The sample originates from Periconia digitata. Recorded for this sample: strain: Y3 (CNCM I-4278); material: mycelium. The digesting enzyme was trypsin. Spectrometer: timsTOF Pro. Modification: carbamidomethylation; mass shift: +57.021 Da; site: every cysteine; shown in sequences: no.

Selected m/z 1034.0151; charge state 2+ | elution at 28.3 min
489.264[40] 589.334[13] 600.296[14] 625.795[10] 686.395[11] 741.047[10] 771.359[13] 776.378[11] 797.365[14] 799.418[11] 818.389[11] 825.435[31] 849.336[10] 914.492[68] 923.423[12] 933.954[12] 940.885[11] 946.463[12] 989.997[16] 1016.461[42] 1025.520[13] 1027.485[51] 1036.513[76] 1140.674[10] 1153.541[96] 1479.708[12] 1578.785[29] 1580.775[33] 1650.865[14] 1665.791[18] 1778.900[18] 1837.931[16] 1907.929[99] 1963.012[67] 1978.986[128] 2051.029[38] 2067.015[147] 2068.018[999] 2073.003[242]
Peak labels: 489.264 (y5), 914.492 (y9), 1837.931 (y18), 600.296 (b6), 1153.541 (b11), 625.795 (b12(2+)), 1479.708 (b14), 1578.785 (b15), 1665.791 (b16), 1778.900 (b17), 799.418 (y8-H2O), 1025.520 (p-NH3(2+)), 2067.015 (p)
Call: TQAEAVHTSDIPTQVSLQAA [90%]
Mods: none | Chemical formula: C87H143N25O33 | Monoisotopic mass: 2066.0280 Da | Precursor error: -6.0 ppm | Matched intensity: 20% | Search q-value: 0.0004 | Protein match: Superoxide dismutase (PDIGIT_LOCUS9213, A0A9W4UK25) | Protein positions: 80-99